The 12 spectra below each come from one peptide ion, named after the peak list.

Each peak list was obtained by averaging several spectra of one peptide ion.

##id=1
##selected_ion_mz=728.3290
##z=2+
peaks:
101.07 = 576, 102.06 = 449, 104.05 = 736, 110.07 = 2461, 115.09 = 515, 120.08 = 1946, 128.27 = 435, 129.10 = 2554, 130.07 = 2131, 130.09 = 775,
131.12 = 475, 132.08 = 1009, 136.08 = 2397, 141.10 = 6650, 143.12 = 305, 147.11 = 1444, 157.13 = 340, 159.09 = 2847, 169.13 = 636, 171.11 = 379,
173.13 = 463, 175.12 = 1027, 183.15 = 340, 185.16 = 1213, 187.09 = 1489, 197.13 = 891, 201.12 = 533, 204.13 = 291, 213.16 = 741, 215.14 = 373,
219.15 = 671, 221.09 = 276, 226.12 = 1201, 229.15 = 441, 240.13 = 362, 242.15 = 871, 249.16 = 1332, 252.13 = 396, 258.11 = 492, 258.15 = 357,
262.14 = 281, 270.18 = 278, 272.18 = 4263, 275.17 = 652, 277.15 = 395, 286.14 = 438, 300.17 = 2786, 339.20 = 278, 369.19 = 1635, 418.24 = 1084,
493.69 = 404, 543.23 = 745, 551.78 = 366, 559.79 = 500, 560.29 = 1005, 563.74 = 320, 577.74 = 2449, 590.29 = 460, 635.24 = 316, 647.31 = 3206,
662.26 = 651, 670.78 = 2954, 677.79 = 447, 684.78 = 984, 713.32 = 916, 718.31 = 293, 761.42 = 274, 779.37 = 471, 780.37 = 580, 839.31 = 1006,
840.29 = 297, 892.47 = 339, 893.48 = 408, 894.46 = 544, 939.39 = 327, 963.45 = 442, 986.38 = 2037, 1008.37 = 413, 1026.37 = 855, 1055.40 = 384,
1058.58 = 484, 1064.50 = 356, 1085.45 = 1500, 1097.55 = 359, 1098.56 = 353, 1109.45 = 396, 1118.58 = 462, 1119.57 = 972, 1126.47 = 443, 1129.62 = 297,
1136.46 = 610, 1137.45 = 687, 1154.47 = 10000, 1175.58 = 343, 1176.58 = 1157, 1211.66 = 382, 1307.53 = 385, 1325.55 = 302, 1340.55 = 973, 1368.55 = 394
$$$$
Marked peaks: {"immonium F": 120.08, "y1-H2O": 129.10, "y1-NH3": 130.09, "y1": 147.11, "immonium W": 159.09, "y2": 262.14, "a2": 272.18, "b2": 300.17, "y3": 418.24, "y5": 590.29, "y6": 647.31, "y12-NH3": 1325.55}
Peptide matches:
* LWCVFGCGGDRDK, 99%
Share of listed intensity explained: 22%

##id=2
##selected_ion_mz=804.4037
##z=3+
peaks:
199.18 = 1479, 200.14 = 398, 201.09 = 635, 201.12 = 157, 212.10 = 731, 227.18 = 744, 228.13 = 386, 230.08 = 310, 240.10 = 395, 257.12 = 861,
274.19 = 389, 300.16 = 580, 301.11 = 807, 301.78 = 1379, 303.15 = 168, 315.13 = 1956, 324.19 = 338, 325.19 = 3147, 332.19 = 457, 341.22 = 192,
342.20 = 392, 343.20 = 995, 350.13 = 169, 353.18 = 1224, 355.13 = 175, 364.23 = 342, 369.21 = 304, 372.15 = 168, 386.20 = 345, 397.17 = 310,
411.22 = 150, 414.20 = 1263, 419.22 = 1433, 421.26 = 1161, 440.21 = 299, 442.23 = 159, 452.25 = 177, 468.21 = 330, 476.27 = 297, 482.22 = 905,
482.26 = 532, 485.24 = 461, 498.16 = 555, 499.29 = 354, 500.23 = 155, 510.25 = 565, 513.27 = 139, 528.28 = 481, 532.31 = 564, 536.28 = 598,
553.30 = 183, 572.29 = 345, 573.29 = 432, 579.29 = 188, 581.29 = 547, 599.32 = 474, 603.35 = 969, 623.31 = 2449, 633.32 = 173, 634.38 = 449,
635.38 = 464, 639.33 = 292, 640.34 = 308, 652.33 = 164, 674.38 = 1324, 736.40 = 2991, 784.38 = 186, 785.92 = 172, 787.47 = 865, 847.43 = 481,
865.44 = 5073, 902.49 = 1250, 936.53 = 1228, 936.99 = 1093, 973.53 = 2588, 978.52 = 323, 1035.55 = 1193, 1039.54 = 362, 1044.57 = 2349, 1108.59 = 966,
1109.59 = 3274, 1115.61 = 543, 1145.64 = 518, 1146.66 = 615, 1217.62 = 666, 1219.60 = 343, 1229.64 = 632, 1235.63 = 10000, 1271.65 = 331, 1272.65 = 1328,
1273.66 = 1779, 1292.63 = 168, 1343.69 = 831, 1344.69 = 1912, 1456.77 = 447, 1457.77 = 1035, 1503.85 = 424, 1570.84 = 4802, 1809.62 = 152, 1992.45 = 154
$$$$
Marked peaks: {"a3": 200.14, "b3": 228.13, "y2": 274.19, "internal GIE": 300.16, "y5-H2O++": 303.15, "b4": 341.22, "internal SDF": 350.13, "y3": 421.26, "internal EQAL": 442.23, "y4": 536.28, "y5": 623.31, "y6": 736.40, "y7-H2O": 847.43, "y7": 865.44, "y8": 978.52, "y9": 1035.55, "y11-H2O": 1217.62, "y11": 1235.63}
Peptide matches:
* GAVLAS[Phospho]EQALREAGIELSDFVR, 99%
Share of listed intensity explained: 30%

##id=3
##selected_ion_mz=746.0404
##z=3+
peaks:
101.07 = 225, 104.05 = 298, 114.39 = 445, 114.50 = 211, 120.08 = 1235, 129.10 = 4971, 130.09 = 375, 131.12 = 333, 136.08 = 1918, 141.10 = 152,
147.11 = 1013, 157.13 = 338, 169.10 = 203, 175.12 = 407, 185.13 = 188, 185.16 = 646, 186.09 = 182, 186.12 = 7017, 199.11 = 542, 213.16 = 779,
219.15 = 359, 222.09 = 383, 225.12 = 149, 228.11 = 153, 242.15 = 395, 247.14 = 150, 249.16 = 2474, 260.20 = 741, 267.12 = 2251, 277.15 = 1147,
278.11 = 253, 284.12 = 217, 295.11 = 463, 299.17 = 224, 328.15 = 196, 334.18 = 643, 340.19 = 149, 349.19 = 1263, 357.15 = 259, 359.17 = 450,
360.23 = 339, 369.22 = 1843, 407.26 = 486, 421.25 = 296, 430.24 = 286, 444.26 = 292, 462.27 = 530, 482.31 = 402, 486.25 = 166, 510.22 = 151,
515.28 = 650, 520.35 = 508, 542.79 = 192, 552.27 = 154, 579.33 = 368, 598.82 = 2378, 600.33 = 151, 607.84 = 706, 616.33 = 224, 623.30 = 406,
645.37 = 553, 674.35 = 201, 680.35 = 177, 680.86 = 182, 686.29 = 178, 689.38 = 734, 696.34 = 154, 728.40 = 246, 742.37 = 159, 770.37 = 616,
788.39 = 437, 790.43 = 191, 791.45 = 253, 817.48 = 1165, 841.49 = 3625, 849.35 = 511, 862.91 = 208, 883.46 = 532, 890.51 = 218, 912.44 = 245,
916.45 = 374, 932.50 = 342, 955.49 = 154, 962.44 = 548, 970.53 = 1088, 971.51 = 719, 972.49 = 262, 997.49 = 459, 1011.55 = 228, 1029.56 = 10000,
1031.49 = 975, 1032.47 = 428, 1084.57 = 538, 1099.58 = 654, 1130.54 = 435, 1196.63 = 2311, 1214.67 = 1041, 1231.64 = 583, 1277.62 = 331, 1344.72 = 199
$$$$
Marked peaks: {"immonium M": 104.05, "immonium Y": 136.08, "y1": 175.12, "y3": 369.22, "y7++": 421.25, "y4": 482.31, "internal PEEPV": 552.27, "y10++": 598.82, "y5": 645.37, "y11++": 680.35, "y11++ isotope": 680.86, "y7": 841.49, "y8": 970.53, "b15++": 1031.49, "y9": 1099.58, "y10": 1196.63}
Peptide matches:
* RET[HexNAc]RMYPEEPVYLPPR, 99%
Share of listed intensity explained: 23%

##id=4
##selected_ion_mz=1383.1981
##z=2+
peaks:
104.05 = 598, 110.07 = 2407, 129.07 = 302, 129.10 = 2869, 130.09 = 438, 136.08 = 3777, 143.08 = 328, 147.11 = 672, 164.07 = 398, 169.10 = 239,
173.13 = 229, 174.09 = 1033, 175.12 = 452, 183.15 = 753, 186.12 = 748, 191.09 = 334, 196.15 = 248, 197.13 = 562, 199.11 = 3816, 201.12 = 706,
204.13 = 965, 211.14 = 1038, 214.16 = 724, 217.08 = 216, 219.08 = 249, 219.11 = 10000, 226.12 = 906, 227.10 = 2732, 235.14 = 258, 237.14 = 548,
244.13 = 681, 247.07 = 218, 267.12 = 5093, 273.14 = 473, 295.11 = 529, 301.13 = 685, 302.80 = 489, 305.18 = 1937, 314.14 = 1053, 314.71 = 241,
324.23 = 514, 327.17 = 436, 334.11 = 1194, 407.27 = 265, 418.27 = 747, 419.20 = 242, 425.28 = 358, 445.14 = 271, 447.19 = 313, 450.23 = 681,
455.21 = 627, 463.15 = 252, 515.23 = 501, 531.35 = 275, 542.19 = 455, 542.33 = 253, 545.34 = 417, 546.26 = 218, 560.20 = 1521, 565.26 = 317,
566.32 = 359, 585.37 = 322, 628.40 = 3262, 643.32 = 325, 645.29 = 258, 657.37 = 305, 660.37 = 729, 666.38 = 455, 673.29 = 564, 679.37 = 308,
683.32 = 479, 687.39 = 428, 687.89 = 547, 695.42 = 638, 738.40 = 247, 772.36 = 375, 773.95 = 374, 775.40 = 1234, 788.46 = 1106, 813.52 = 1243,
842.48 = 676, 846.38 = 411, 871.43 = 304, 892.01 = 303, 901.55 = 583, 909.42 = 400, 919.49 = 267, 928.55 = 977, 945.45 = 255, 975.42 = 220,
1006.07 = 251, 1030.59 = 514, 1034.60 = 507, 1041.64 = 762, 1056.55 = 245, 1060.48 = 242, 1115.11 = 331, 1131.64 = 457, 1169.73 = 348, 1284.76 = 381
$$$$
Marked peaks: {"immonium M": 104.05, "immonium H": 110.07, "y1-H2O": 129.10, "y1-NH3": 130.09, "immonium Y": 136.08, "y1": 147.11, "y2-H2O": 186.12, "y2": 204.13, "a2": 267.12, "b2": 295.11, "y3": 305.18, "internal PES": 314.14, "internal PLL": 324.23, "y4": 418.27, "internal PLLT": 425.28, "internal HYVD": 515.23, "y5": 531.35, "y6": 628.40, "y14++": 773.95, "y8": 813.52, "y15++": 842.48, "y16++": 892.01, "y9": 928.55, "y18++": 1006.07, "y10": 1041.64, "y11": 1169.73, "y12": 1284.76}
Peptide matches:
* YMPESM[Oxidation]DIVHYVDKLDGKPLLTGK, 90%
* YM[Oxidation]PESMDIVHYVDKLDGKPLLTGK, 5%
Share of listed intensity explained: 39%

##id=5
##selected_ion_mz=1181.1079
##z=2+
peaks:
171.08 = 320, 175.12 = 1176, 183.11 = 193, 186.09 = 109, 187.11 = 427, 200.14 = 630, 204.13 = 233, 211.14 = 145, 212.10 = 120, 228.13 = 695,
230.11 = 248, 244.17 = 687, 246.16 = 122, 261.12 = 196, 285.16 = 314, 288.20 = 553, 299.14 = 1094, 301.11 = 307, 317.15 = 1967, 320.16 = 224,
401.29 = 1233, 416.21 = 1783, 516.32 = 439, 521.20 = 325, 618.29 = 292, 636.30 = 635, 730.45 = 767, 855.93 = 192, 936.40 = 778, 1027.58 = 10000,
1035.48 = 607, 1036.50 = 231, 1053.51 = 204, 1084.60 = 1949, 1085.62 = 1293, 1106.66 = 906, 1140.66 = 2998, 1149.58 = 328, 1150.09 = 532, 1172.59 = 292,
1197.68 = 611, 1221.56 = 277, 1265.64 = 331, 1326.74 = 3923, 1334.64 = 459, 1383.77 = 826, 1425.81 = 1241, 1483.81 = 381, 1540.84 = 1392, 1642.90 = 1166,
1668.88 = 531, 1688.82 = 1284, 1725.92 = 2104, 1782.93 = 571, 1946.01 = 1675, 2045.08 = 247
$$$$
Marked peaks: {"b2-H2O": 171.08, "y1": 175.12, "internal GQ": 186.09, "internal QV-CO": 200.14, "internal LP": 211.14, "internal TQ-H2O": 212.10, "internal QV": 228.13, "internal TQ": 230.11, "y2": 288.20, "b3-H2O": 299.14, "internal GQD": 301.11, "b3": 317.15, "internal VY[Carbamidomethyl]": 320.16, "y3": 401.29, "b4": 416.21, "y4": 516.32, "internal Y[Carbamidomethyl]GQD": 521.20, "b5-H2O": 618.29, "b5": 636.30, "y6": 730.45, "b8": 936.40, "y9": 1027.58, "b9": 1035.48, "b9 isotope": 1036.50, "y10": 1140.66, "precursor-NH3++": 1172.59, "b10": 1221.56, "y11": 1326.74, "b11": 1334.64, "y12": 1425.81, "y13": 1540.84, "y15": 1725.92, "y16": 1946.01, "y17": 2045.08}
Peptide matches:
* STQVY[Carbamidomethyl]GQDVWLPAETLDLIR, 99%
Share of listed intensity explained: 75%

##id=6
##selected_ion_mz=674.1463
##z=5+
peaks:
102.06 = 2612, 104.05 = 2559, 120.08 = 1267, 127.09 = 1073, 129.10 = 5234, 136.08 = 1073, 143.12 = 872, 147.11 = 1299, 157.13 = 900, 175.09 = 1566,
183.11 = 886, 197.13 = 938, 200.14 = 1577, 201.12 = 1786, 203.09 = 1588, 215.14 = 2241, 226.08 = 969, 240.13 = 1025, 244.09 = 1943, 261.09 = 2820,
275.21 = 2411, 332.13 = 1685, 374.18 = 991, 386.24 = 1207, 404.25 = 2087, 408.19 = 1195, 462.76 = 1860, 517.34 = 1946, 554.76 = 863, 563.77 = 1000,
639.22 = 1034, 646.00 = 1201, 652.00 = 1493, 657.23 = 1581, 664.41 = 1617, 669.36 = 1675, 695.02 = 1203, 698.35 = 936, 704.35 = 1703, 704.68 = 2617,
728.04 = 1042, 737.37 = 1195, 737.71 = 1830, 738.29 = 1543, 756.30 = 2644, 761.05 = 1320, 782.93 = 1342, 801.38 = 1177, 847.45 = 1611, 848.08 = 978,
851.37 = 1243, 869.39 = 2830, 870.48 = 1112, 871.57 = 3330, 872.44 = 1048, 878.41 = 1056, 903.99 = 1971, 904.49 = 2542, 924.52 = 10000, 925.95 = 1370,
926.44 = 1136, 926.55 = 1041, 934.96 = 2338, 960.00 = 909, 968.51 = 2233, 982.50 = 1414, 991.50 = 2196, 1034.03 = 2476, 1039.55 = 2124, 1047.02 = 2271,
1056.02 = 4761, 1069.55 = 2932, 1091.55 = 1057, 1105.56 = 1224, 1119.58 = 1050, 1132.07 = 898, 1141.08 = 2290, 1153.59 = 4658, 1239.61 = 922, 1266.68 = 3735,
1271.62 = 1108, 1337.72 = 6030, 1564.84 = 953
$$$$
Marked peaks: {"a1": 102.06, "immonium M": 104.05, "immonium F": 120.08, "y1-H2O": 129.10, "immonium Y": 136.08, "y1": 147.11, "a2": 215.14, "internal EN-H2O": 226.08, "internal EN": 244.09, "y2": 275.21, "y3-H2O": 386.24, "y3": 404.25, "internal PYF": 408.19, "y7++": 462.76, "y4": 517.34, "y16+++": 646.00, "y5": 664.41, "y11++": 669.36, "y17+++": 695.02, "y13++": 782.93, "y14++": 847.45, "b8": 872.44, "y15++": 903.99, "y15++ isotope": 904.49, "y7": 924.52, "y16-NH3++": 960.00, "y16++": 968.51, "y8": 1039.55, "y9": 1153.59, "y10": 1266.68, "y11": 1337.72, "y13": 1564.84}
Peptide matches:
* ELGTKDDLLEVAM[Oxidation]ELENIALNDPYFIEKK, 99%
Share of listed intensity explained: 48%

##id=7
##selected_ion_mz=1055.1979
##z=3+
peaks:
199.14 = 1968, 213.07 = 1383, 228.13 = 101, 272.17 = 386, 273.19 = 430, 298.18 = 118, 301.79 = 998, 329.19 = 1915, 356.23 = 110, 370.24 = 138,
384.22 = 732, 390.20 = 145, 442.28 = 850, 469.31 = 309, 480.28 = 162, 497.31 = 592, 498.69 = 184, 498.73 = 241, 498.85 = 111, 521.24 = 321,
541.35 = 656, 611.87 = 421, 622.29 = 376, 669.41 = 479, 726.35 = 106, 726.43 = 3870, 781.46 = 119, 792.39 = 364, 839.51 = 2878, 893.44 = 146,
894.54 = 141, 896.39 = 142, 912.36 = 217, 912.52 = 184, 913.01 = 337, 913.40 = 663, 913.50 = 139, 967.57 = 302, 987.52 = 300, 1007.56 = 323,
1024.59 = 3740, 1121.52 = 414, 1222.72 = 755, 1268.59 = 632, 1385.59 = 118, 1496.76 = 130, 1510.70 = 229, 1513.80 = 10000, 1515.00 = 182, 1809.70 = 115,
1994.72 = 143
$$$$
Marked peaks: {"internal VV": 199.14, "internal QV": 228.13, "y2": 272.17, "y3": 329.19, "internal VVGQ": 384.22, "y4": 442.28, "y5": 541.35, "y12++": 611.87, "y6": 669.41, "y7": 726.43, "y8": 839.51, "y9": 967.57, "y10-NH3": 1007.56, "y10": 1024.59, "y12": 1222.72}
Peptide matches:
* KGEMNFDVVIAS[Phospho]PDAMRVVGQLGQVLGPR, 90%
Share of listed intensity explained: 49%

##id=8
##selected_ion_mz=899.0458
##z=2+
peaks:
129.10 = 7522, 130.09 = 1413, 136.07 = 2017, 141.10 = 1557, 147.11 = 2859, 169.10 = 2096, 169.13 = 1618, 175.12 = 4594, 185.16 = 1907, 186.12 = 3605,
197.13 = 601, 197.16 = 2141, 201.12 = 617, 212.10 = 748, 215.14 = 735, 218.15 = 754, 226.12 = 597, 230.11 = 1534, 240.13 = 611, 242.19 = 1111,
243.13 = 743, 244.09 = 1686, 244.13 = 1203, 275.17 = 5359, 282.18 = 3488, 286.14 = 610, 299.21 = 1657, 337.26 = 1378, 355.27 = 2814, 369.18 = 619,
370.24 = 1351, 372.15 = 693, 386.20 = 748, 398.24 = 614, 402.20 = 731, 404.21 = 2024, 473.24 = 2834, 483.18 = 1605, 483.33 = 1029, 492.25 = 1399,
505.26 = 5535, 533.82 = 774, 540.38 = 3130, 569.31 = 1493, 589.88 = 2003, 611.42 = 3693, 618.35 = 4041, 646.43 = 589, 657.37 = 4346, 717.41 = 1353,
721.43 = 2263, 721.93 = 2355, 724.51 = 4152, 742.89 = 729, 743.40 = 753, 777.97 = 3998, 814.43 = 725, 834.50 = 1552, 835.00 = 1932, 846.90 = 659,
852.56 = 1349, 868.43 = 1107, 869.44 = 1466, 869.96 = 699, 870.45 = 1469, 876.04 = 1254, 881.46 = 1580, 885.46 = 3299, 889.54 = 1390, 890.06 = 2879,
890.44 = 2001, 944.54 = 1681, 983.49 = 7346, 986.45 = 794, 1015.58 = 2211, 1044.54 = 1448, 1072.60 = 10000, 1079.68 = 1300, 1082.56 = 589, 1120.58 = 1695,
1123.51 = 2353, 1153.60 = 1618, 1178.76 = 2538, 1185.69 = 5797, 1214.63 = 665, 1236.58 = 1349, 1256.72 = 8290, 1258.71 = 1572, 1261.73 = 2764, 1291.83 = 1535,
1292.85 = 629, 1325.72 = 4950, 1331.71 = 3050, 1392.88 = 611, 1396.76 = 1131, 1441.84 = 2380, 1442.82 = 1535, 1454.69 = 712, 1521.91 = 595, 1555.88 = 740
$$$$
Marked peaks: {"y1-H2O": 129.10, "y1-NH3": 130.09, "y1": 147.11, "y2-NH3": 201.12, "y2": 218.15, "b2": 242.19, "y3": 275.17, "b3-H2O": 337.26, "b3": 355.27, "y4-H2O": 386.20, "internal ANLV": 398.24, "y4": 404.21, "y5": 505.26, "y6": 618.35, "y7": 717.41, "y16++": 835.00, "y9": 944.54, "y10": 1015.58, "y11": 1072.60, "y12": 1185.69, "y13": 1256.72, "y14": 1442.82}
Peptide matches:
* KLLK[Carboxymethyl]ALGANLVLTEGAK, 99%
Share of listed intensity explained: 34%

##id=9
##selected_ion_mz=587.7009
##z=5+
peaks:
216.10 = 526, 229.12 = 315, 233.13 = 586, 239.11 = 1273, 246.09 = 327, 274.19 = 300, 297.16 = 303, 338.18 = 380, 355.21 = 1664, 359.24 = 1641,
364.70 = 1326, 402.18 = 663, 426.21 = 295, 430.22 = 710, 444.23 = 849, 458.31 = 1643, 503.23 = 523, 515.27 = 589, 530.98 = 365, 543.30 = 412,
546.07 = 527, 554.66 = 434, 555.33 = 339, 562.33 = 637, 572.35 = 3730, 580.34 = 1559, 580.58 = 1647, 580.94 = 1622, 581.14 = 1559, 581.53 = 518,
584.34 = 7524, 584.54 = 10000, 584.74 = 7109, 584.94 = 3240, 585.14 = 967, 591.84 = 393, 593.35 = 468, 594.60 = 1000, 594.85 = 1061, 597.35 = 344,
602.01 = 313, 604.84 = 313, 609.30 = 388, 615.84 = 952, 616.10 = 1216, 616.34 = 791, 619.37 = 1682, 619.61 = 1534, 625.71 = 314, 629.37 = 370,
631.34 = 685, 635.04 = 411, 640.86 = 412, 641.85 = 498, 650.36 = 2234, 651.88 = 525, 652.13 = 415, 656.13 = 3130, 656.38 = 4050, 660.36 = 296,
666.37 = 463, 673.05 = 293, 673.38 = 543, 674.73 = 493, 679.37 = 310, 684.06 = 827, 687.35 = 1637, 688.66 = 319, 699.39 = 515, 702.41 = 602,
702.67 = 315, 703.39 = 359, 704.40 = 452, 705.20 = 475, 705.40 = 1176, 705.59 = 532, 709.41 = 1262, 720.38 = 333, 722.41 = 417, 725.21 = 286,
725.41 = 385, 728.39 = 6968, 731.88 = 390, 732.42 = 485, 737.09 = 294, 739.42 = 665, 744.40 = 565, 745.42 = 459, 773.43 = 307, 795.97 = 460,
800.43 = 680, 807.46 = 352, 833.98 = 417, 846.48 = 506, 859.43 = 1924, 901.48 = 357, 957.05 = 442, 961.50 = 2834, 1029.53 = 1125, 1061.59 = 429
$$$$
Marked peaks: {"internal SAG": 216.10, "b2": 239.11, "internal GMG": 246.09, "y2": 338.18, "y6++": 364.70, "b3": 402.18, "y7++": 430.22, "b4": 503.23, "y9++": 515.27, "y11++": 609.30, "y5": 631.34, "b12-NH3++": 641.85, "b12++": 650.36, "b6": 687.35, "y6": 728.39, "b7": 800.43, "y7": 859.43, "b8": 901.48, "y9": 1029.53}
Peptide matches:
* THYTLALTGKVNPYSAGMGLMPGHVYR, 99%
Share of listed intensity explained: 20%

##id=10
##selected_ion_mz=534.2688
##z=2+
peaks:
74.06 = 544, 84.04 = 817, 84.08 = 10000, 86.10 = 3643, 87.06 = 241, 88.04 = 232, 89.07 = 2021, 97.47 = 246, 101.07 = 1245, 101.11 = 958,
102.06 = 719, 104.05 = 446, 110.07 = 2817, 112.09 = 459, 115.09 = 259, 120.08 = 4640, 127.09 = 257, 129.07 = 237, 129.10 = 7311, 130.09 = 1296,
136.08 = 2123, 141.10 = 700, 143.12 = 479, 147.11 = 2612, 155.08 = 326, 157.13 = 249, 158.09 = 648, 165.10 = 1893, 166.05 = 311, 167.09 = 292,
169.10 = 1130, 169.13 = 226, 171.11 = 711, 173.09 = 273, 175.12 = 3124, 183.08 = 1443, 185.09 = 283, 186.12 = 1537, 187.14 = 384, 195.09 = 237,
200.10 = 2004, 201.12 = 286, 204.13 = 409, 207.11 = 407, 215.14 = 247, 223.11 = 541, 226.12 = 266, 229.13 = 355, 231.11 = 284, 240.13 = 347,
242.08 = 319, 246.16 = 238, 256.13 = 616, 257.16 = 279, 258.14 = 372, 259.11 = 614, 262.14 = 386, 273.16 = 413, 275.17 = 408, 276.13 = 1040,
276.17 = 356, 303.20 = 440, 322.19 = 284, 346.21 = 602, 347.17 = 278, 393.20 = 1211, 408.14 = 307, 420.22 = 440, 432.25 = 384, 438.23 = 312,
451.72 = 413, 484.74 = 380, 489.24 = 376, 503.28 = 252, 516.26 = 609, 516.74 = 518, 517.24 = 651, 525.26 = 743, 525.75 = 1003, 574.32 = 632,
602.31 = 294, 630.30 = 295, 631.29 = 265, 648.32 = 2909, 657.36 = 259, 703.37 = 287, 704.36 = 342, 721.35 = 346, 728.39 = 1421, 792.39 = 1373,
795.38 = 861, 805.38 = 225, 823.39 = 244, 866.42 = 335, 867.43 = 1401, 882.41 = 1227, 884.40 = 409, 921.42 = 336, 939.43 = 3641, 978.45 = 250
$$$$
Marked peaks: {"immonium K-NH3": 84.08, "a1": 101.11, "immonium M": 104.05, "immonium R-NH3": 112.09, "immonium F": 120.08, "y1-NH3": 158.09, "b2-NH3": 169.10, "y1": 175.12, "b2": 186.12, "y2-NH3": 229.13, "y2": 246.16, "b3-NH3": 256.13, "b3": 273.16, "b4": 420.22, "y5-NH3": 516.26, "b5-H2O": 517.24, "precursor-H2O++": 525.26, "precursor-NH3++": 525.75, "y6-NH3": 631.29, "y6": 648.32, "y7": 795.38, "y8": 882.41, "y9-H2O": 921.42, "y9": 939.43}
Peptide matches:
* KGSFN[Deamidated]GMVAR, 99%
Share of listed intensity explained: 40%

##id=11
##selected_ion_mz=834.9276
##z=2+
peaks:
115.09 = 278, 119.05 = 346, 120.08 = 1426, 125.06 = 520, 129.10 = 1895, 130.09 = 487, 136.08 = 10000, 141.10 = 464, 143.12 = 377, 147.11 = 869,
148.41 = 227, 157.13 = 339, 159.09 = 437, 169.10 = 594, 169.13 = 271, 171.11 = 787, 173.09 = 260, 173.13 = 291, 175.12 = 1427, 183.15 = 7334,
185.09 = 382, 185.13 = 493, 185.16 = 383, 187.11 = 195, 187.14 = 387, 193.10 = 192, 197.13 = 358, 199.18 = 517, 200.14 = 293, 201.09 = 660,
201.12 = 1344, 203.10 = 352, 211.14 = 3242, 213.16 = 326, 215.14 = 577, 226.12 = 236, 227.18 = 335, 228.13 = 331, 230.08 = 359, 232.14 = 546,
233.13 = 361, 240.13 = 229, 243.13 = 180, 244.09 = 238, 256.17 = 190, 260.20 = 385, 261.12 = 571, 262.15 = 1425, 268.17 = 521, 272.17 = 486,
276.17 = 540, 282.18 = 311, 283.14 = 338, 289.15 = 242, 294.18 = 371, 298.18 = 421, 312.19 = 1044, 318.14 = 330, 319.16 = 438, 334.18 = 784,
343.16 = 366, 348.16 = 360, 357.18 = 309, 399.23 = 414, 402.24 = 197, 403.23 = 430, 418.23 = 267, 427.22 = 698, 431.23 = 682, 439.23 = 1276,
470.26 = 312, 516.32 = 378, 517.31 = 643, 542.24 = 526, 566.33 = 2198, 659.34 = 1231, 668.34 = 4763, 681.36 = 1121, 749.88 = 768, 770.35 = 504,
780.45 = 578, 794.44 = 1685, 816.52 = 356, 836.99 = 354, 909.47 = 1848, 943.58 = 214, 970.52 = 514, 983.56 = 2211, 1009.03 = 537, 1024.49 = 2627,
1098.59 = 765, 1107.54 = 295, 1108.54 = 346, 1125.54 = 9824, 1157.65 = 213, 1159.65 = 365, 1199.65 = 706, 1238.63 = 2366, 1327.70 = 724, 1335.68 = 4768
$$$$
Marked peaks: {"immonium Y": 136.08, "a2": 143.12, "b2": 171.11, "y1": 175.12, "internal PI-CO": 183.15, "internal IT-CO": 187.14, "internal IT-H2O": 197.13, "internal PI": 211.14, "internal IT": 215.14, "internal YP-CO": 233.13, "internal DI[Methyl]": 243.13, "internal YP": 261.12, "y2": 276.17, "internal PIT-H2O": 294.18, "internal PIT": 312.19, "internal GYP": 318.14, "b3": 334.18, "a4": 403.23, "internal PITD": 427.22, "b4": 431.23, "y3": 439.23, "internal PITDD": 542.24, "y4": 566.33, "y11-H2O++": 659.34, "y11++": 668.34, "y5": 681.36, "y12++": 749.88, "y6": 794.44, "y7": 909.47, "y8": 1024.49, "y9-H2O": 1107.54, "y9-H2O isotope": 1108.54, "y9": 1125.54, "y10": 1238.63, "y11": 1335.68}
Peptide matches:
* LGYPITDDLDI[Methyl]YTR, 99%
Share of listed intensity explained: 67%

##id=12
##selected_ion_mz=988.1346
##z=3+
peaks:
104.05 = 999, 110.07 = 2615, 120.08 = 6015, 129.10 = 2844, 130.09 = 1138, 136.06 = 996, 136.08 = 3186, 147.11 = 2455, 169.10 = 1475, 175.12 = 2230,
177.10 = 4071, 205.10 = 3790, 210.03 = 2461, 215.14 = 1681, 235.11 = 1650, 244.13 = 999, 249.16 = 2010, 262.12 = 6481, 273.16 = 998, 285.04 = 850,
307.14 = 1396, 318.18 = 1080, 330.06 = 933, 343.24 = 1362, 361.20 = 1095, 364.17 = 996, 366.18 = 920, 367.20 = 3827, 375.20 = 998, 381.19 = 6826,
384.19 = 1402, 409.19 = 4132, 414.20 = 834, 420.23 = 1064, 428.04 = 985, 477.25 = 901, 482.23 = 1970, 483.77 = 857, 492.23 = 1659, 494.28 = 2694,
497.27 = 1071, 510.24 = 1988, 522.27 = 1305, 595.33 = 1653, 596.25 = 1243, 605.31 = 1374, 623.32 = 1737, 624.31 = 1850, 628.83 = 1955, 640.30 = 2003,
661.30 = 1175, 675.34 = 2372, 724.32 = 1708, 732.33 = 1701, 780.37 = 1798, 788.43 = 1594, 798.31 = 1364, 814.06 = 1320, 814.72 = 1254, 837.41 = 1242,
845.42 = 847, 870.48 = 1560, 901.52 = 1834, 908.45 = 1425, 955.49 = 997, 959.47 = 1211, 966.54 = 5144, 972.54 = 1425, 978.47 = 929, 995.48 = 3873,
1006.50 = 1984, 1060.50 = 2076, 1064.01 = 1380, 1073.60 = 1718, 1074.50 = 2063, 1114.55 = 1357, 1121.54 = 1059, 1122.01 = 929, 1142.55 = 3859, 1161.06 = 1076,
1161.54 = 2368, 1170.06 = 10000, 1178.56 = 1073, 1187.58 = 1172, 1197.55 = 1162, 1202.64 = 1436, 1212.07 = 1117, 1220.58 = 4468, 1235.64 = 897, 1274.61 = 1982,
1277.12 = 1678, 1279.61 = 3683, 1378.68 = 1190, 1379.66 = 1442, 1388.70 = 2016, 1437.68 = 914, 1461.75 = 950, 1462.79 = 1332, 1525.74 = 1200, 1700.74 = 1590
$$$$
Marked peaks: {"immonium H": 110.07, "immonium F": 120.08, "y1-H2O": 129.10, "y1-NH3": 130.09, "immonium Y": 136.08, "y1": 147.11, "a2": 177.10, "b2": 205.10, "b3": 262.12, "internal GSK": 273.16, "internal GFI": 318.18, "y3": 367.20, "a4": 381.19, "b4": 409.19, "a5": 494.28, "b5": 522.27, "a6": 595.33, "b6-H2O": 605.31, "b6": 623.32, "y11++": 640.30, "y6": 724.32, "y7": 837.41, "y8": 908.45, "y17++": 978.47, "y9": 995.48, "y20++": 1122.01, "y10": 1142.55, "y21-H2O++": 1161.54, "y22-H2O++": 1212.07, "y11": 1279.61, "y12": 1378.68, "y25++": 1379.66}
Peptide matches:
* GFGFITPDDGSKDVF[Deamidated]VHFSAIQNDGYK, 99%
Share of listed intensity explained: 43%

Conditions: The biological source of the sample is Escherichia coli. Fragmentation used: HCD.